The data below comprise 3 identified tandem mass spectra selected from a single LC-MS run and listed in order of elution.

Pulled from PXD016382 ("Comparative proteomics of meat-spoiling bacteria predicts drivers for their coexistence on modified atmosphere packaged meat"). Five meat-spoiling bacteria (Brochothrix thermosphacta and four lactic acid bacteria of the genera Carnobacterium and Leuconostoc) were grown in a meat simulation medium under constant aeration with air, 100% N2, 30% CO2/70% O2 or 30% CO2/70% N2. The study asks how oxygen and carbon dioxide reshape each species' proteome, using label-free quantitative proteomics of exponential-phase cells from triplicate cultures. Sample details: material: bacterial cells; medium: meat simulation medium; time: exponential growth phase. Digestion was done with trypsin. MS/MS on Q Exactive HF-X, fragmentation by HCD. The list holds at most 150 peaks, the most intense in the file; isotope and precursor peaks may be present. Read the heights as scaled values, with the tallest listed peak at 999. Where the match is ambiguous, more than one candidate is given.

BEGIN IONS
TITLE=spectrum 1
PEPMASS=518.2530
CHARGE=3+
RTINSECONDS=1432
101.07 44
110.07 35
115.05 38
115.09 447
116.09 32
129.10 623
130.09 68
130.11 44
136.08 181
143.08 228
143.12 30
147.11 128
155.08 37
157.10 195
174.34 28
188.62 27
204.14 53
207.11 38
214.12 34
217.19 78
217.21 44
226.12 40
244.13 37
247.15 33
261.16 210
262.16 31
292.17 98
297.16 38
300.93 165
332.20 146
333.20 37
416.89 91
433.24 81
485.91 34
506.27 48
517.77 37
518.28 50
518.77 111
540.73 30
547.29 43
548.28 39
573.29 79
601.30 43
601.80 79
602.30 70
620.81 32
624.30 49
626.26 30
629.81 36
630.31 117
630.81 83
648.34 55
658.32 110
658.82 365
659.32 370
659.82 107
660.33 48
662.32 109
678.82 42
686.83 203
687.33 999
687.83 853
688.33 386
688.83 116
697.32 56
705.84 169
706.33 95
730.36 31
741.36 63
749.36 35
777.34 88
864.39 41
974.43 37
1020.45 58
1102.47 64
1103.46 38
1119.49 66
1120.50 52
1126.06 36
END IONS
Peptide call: AAYKVDQN[+0.9840]DNTANK (98%)
Mods: deamidation on N8
Precursor mass error: +13.3 ppm
Explained intensity: 37%
Backbone bonds with an ion: 13 of 13
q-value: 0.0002
Precursor neutral mass: 1551.737 Da
Peak identities: 147.11 = y1; 261.16 = y2; 332.20 = y3; 433.24 = y4; 547.29 = y5; 662.32 = y6; 777.34 = y7; 1020.45 = y9; 1119.49 = y10; 624.30 = y11 2+; 705.84 = y12 2+; 741.36 = y13 2+; 143.08 = b2; 648.34 = b6; 129.10 = y1-H2O; 130.09 = y1-NH3; 244.13 = y2-NH3; 1102.47 = y10-NH3; 697.32 = y12-NH3 2+; 115.09 = a2; 506.27 = internal YKVD; 101.07 = imm(Q); 136.08 = imm(Y); 116.09 = a2 M+1; 130.11 = y1-H2O M+1; 262.16 = y2 M+1; 333.20 = y3 M+1; 706.33 = y12 2+ M+1; 1103.46 = y10-NH3 M+1

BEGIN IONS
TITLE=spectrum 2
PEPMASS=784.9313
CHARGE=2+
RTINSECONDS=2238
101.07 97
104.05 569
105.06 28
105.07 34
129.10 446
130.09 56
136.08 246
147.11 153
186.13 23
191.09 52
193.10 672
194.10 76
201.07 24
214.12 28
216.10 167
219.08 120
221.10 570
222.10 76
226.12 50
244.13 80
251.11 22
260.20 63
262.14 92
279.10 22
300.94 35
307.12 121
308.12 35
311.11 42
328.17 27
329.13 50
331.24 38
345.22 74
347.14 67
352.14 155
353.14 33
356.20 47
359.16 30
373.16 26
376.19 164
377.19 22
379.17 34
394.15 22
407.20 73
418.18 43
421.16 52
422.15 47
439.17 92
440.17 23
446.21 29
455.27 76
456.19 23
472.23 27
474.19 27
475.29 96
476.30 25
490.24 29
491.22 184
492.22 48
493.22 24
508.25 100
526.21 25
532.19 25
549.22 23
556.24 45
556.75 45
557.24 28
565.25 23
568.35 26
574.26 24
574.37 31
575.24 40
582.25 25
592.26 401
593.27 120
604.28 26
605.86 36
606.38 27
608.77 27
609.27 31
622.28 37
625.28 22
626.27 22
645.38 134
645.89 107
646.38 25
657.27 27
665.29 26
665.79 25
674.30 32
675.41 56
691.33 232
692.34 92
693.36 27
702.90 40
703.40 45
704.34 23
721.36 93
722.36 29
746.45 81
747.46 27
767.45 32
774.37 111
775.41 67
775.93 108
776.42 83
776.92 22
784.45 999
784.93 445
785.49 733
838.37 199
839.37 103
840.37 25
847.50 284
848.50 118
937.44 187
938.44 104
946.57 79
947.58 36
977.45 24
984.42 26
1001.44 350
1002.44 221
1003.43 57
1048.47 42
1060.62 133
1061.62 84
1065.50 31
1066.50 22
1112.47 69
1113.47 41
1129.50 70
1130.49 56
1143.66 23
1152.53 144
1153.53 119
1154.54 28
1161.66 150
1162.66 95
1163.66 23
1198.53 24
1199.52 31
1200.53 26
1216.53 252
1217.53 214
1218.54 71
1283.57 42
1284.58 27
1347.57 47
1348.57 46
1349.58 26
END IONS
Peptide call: YDKTNVTATVSQIK isolated at M+1 (99%)
Mods: none
Explained intensity: 24%
Backbone bonds with an ion: 12 of 13
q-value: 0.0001
Precursor neutral mass: 1567.848 Da (M+1 peak)
Peak identities: 147.11 = y1; 260.20 = y2; 475.29 = y4; 574.37 = y5; 675.41 = y6; 746.45 = y7; 847.50 = y8; 946.57 = y9; 1060.62 = y10; 1161.66 = y11; 645.38 = y12 2+; 702.90 = y13 2+; 279.10 = b2; 407.20 = b3; 508.25 = b4; 721.36 = b6; 129.10 = y1-H2O; 130.09 = y1-NH3; 1143.66 = y11-H2O; 490.24 = b4-H2O; 491.22 = b4-NH3; 604.28 = b5-H2O; 704.34 = b6-NH3; 251.11 = a2; 101.07 = imm(Q); 136.08 = imm(Y); 476.30 = y4 M+1; 492.22 = b4-NH3 M+1; 493.22 = b4-NH3 M+2; 645.89 = y12 2+ M+1; 646.38 = y12 2+ M+2; 703.40 = y13 2+ M+1; 722.36 = b6 M+1; 747.46 = y7 M+1; 848.50 = y8 M+1; 947.58 = y9 M+1; 1061.62 = y10 M+1; 1162.66 = y11 M+1; 1163.66 = y11 M+2

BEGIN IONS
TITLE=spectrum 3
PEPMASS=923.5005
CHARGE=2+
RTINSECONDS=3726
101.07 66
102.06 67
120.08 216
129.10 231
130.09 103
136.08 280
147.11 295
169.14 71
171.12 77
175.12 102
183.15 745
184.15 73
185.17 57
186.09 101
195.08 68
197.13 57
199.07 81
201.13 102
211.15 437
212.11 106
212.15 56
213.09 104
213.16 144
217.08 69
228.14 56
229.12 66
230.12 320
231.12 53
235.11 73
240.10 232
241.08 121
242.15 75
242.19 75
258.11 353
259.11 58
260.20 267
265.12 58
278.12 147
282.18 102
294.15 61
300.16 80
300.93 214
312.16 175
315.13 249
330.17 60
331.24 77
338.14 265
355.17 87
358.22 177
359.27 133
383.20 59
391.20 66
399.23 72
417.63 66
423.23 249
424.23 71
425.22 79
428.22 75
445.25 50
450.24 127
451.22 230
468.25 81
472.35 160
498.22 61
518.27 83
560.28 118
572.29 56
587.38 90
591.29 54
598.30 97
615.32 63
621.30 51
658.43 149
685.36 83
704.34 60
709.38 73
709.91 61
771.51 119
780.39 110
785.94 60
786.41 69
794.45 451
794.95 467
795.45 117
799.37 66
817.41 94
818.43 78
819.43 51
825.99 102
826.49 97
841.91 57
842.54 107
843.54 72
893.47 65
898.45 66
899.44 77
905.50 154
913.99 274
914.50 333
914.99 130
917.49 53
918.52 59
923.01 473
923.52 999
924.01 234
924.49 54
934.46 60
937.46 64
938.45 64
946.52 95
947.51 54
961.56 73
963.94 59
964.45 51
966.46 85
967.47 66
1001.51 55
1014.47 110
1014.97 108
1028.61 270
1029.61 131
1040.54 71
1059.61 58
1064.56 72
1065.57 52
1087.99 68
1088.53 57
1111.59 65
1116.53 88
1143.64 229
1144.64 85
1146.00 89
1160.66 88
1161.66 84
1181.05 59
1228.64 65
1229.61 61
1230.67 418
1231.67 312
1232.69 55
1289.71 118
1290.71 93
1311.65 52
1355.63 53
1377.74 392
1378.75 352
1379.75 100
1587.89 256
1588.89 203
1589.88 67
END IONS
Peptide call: QEPIFSDGEALADIVIK isolated at M+1 (99%)
Mods: none
Explained intensity: 55%
Backbone bonds with an ion: 14 of 16
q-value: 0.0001
Precursor neutral mass: 1844.986 Da (M+1 peak)
Peak identities: 147.11 = y1; 260.20 = y2; 359.27 = y3; 472.35 = y4; 587.38 = y5; 658.43 = y6; 771.51 = y7; 842.54 = y8; 1028.61 = y10; 1143.64 = y11; 1230.67 = y12; 1377.74 = y13; 1587.89 = y15; 794.45 = y15 2+; 258.11 = b2; 355.17 = b3; 468.25 = b4; 615.32 = b5; 129.10 = y1-H2O; 130.09 = y1-NH3; 242.19 = y2-H2O; 240.10 = b2-H2O; 241.08 = b2-NH3; 338.14 = b3-NH3; 450.24 = b4-H2O; 451.22 = b4-NH3; 598.30 = b5-NH3; 799.37 = b7-H2O; 1355.63 = b13-H2O; 101.07 = a1; 230.12 = a2; 913.99 = precursor-H2O 2+; 183.15 = internal PI-CO; 185.17 = internal IV-CO; 201.13 = internal DI-CO; 211.15 = internal PI; 213.16 = internal IV; 229.12 = internal DI; 235.11 = internal FS; 300.16 = internal LAD; 358.22 = internal PIF; 399.23 = internal ADIV; 445.25 = internal PIFS; 560.28 = internal PIFSD; 102.06 = imm(E); 120.08 = imm(F); 184.15 = internal PI-CO M+1; 212.15 = internal PI M+1; 231.12 = a2 M+1; 259.11 = b2 M+1; 794.95 = y15 2+ M+1; 795.45 = y15 2+ M+2; 843.54 = y8 M+1; 914.50 = precursor-H2O 2+ M+1; 1029.61 = y10 M+1; 1231.67 = y12 M+1; 1378.75 = y13 M+1; 1379.75 = y13 M+2; 1588.89 = y15 M+1; 1589.88 = y15 M+2